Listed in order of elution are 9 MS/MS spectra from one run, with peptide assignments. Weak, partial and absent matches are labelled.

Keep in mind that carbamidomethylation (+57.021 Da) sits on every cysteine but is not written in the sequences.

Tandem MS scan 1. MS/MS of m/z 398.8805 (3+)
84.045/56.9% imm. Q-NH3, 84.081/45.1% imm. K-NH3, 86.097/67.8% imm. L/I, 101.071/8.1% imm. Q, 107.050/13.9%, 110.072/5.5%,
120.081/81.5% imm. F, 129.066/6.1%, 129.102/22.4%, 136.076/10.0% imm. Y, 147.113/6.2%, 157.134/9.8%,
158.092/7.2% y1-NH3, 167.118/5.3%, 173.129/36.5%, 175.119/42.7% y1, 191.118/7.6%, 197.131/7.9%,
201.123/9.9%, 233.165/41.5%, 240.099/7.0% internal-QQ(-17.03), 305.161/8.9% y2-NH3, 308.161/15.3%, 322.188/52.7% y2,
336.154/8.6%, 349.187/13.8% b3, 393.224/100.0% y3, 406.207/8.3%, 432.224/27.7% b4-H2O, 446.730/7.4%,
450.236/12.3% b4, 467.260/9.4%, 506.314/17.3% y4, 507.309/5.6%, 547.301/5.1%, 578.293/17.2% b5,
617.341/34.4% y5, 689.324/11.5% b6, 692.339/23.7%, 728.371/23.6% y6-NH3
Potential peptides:
  KGYTQQ(-17.03)LAFR | 0.85
  other | 0.15

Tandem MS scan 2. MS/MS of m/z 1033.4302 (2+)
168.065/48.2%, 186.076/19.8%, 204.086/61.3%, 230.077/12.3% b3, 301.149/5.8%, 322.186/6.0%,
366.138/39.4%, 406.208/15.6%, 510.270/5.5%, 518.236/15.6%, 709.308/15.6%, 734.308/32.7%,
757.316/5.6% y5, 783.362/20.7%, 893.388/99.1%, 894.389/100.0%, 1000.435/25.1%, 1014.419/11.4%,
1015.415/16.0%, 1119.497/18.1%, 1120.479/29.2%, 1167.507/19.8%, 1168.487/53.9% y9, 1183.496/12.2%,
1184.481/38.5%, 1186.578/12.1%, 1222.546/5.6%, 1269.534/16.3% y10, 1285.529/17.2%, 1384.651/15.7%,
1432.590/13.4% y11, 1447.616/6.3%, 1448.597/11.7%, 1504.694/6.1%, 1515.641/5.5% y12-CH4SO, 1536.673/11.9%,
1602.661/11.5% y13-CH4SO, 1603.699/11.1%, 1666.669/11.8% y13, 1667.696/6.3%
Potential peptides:
  GGDVASM(+15.99)YTPNAQ(+0.98)YCQMR | 0.55
  GGDVASM(+15.99)YTPN(+0.98)AQYCQMR | 0.25
  other | 0.20
The peaks do not settle the modification site.

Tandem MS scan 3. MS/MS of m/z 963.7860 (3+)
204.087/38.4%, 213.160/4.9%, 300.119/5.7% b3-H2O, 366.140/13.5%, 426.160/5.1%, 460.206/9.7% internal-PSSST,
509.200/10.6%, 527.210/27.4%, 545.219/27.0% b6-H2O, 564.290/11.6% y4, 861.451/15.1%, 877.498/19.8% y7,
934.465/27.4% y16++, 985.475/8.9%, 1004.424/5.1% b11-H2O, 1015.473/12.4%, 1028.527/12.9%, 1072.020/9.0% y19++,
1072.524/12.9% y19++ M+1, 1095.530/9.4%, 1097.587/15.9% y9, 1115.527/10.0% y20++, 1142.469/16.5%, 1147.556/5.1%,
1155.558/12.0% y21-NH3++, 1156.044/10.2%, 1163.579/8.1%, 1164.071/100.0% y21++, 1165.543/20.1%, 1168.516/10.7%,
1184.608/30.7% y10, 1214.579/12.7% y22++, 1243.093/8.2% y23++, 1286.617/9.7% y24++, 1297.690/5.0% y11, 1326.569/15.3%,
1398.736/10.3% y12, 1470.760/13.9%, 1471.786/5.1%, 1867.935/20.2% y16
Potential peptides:
  TSESGTPSSSTPQ(+0.98)ENTISGYSLLTCKR | 0.55
  TSESGTPSSSTPQEN(+0.98)TISGYSLLTCKR | 0.45
The peaks do not settle the modification site.

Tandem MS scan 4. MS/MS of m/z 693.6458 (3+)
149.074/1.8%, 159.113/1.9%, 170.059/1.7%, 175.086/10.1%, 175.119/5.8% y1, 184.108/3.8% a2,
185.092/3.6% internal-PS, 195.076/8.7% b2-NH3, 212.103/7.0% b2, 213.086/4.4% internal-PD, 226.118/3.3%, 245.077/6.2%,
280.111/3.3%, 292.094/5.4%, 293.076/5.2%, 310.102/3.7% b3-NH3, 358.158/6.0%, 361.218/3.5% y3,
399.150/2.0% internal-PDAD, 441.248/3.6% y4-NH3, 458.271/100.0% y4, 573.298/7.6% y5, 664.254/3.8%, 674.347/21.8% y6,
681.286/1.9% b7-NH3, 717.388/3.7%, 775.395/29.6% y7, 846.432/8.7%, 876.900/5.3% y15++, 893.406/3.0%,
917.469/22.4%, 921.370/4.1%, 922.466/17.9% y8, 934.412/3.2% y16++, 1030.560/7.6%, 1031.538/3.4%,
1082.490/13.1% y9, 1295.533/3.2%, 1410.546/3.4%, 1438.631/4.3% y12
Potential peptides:
  NPDADKGPW(+15.99)CFTTDPSVR | 0.70
  NPDADKGP(+15.99)WCFTTDPSVR | 0.05
  other | 0.25
The peaks do not settle the modification site.

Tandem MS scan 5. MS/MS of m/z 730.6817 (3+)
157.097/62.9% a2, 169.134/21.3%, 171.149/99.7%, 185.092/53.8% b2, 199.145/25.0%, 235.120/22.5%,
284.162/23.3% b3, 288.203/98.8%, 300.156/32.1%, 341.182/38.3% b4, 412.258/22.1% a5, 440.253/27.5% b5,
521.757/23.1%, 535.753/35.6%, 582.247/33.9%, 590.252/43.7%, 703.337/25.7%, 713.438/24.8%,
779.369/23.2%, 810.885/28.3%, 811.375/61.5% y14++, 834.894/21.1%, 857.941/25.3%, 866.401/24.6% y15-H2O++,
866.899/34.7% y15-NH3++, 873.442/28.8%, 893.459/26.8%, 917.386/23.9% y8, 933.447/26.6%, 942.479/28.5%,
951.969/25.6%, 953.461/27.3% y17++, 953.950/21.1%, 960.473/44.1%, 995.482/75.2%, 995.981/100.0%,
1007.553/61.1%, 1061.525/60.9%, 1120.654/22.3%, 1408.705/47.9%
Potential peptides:
  SPVGVQPILN(+0.98)EHTFCAGM(+15.99)SK via the M+1 peak | 0.65
  SPVGVQ(+0.98)PILN(+0.98)EHTFCAGM(+15.99)SK | 0.05
  other | 0.30
Either deamidation, or the instrument picked a heavier isotope.

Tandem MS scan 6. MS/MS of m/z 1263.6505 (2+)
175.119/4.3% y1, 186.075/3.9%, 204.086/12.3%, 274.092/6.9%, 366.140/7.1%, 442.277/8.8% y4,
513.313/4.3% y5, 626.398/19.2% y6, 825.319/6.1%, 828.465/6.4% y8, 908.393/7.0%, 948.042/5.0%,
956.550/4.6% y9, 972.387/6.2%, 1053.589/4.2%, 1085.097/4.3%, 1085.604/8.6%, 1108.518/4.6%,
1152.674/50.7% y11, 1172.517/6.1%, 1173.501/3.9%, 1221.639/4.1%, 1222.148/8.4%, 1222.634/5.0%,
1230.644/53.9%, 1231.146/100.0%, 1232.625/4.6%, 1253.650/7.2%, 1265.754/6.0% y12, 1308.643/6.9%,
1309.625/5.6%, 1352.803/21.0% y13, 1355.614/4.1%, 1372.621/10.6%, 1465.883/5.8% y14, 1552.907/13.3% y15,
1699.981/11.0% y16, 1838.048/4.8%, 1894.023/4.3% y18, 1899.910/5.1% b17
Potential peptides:
  QEDMKGHFSISIPVKSDIAPVAR via the M+1 peak | 0.45
  Q(+0.98)EDMKGHFSISIPVKSDIAPVAR | 0.35
  other | 0.20
Either deamidation, or the instrument picked a heavier isotope.

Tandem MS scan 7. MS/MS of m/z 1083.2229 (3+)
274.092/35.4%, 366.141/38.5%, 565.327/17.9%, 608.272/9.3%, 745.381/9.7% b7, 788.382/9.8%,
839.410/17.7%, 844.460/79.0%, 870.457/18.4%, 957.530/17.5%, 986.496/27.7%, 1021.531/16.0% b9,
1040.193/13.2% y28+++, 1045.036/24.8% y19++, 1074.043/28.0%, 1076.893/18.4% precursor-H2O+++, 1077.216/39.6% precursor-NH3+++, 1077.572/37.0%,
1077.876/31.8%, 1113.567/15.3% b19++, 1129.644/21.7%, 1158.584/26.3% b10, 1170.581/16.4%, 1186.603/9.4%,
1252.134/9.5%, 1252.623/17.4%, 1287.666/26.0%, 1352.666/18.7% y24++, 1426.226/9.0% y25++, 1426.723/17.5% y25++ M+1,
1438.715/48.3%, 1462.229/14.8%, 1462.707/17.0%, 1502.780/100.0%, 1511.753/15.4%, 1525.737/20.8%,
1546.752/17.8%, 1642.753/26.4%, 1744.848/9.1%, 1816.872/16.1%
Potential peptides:
  KPVAFSDYIHPVCLPDRETAASLLQAGYK via the M+1 peak | 0.55
  other | 0.45

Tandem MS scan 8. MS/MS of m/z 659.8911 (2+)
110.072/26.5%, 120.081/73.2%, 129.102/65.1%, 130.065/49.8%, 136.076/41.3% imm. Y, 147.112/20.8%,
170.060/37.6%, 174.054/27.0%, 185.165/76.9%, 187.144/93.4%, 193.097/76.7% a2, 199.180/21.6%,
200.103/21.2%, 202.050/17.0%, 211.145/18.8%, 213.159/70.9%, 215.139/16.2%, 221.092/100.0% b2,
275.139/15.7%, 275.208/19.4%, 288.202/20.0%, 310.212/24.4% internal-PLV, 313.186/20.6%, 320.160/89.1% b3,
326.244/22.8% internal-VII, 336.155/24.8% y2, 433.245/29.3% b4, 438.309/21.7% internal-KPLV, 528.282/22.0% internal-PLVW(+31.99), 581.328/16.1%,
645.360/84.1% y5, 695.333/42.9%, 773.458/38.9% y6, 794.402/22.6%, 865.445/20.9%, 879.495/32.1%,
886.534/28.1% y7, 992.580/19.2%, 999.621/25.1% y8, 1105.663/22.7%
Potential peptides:
  GYVIIKPLVW(+31.99)V | 0.90

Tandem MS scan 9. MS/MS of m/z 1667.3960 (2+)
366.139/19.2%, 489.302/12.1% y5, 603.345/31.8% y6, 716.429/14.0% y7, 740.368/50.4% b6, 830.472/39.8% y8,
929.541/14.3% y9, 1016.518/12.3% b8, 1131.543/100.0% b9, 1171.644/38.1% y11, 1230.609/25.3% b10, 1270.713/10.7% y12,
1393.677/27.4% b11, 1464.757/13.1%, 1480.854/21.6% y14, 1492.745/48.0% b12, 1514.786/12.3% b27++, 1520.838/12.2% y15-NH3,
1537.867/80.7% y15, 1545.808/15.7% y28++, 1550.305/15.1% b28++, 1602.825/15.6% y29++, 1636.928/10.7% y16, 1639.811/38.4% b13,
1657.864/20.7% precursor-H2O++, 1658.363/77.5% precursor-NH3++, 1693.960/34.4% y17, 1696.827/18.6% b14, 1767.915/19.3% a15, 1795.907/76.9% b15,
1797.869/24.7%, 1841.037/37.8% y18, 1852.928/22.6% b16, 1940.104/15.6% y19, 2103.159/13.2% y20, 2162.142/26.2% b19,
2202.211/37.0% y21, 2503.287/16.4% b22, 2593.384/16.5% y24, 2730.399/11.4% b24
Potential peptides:
  KNPREDYLDVYVFGVGPLVNQVNINALASK via the M+1 peak | 0.99

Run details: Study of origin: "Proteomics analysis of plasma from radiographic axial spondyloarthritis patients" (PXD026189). Biological source: Homo sapiens. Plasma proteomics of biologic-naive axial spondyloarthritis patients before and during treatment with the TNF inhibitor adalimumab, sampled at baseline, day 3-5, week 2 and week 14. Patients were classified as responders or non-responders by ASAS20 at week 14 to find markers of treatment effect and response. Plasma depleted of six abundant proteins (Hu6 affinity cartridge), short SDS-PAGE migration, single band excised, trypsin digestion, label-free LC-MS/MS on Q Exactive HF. Sample conditions: material: depleted plasma; time: baseline; treatment: none (pre-treatment); clinical group: axial spondyloarthritis, non-responder. Digestion protease: trypsin. The peptides were measured on Q Exactive HF.